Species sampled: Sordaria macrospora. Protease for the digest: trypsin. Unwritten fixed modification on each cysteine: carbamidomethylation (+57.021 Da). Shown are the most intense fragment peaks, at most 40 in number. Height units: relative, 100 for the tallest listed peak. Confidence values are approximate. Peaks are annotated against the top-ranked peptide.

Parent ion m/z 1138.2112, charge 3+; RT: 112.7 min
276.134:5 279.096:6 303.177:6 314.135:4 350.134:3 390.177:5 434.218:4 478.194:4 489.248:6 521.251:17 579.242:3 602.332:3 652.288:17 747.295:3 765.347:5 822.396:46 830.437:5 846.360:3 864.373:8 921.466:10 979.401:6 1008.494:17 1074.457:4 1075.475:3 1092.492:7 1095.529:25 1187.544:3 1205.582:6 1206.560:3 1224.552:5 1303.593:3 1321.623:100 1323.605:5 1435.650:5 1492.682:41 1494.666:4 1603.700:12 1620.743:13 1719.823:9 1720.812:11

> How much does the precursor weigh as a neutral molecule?
Result 3411.612 Da; calc: (m/z − 1.00728) × 3.

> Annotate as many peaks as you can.
303.177 (y3 +AGR) | 434.218 (y4 +M) | 521.251 (y5 +S) | 652.288 (y6 +M) | 822.396 (y8 +GL) | 921.466 (y9 +V) | 1008.494 (y10 +S) | 1095.529 (y11 +S) | 1321.623 (y13 +PE) | 1435.650 (y14 +N) | 1492.682 (y15 +G) | 1620.743 (y16 +Q) | 1719.823 (y17 +V) | 279.096 (b2 +YD) | 350.134 (b3 +A) | 478.194 (b4 +Q) | 579.242 (b5 +T) | 864.373 (b8 +DAV) | 979.401 (b9 +N[Deamidated]) | 1092.492 (b10 +I) | 1205.582 (b11 +I) | 1206.560 (y12-H2O) | 1603.700 (y16-NH3) | 747.295 (b7-H2O) | 846.360 (b8-H2O) | 1187.544 (b11-H2O) | 276.134 (internal FQ) | 314.135 (internal PES) | 390.177 (internal FQN) | 489.248 (internal FQNV) | 1720.812 (y17 isotope)

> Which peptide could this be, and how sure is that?
YDAQTDAVN[Deamidated]IIFQNVVQGNPESSVGLMSMAGR
Match confidence: secure

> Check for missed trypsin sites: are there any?
No site was missed.

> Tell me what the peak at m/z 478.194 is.
Identity of m/z 478.194: b4 - the first 4 residues (YDAQ), charge 1+.

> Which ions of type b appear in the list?
b2, b3, b4, b5, b8, b9, b10 and b11.